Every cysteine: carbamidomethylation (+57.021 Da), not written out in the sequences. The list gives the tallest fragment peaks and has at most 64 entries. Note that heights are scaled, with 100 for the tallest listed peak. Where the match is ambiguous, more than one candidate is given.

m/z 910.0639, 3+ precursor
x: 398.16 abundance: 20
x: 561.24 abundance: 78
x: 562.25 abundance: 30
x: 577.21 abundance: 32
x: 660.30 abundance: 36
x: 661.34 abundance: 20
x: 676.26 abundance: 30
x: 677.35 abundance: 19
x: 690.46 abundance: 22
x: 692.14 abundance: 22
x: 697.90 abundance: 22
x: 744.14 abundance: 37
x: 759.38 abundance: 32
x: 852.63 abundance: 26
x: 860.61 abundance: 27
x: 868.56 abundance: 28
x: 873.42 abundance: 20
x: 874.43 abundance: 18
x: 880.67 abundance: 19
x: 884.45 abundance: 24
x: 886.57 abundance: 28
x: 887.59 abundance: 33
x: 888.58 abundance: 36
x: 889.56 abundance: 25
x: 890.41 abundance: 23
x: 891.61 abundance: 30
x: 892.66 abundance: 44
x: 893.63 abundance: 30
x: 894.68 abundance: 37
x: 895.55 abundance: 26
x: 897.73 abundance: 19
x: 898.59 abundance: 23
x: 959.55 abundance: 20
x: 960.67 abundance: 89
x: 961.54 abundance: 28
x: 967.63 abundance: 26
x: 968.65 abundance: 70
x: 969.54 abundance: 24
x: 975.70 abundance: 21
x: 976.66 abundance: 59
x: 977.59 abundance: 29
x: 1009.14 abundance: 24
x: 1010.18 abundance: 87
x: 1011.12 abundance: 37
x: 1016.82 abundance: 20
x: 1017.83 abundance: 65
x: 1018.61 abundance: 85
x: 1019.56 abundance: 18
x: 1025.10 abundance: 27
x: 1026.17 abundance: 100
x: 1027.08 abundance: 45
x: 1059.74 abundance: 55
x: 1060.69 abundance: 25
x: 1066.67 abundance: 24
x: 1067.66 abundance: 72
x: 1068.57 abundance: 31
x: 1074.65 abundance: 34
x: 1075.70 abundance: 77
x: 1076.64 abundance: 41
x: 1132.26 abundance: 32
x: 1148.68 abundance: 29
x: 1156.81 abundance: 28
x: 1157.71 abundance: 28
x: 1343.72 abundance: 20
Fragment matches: 744.14 = y6, 976.66 = y17^2+, 1026.17 = y18^2+, 1075.70 = y19^2+, 967.63 = y17-H2O^2+, 1066.67 = y19-H2O^2+, 398.16 = b4-H2O, 561.24 = b5-H2O, 873.42 = b8-NH3, 959.55 = b9-H2O, 660.30 = b12^2+ or b6-H2O, 562.25 = b5-H2O 13C
Ranking:
#1 EGDNYVVLSDILGDEDHLGDM(diox)DFK: 0.30
Neutral mass: 2727.170 Da

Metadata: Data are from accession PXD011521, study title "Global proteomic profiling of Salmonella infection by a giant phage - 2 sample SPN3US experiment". Proteins were cut into peptides with trypsin. Spectra from LTQ Orbitrap Velos. The fragment scans are low resolution (about ±0.5 m/z).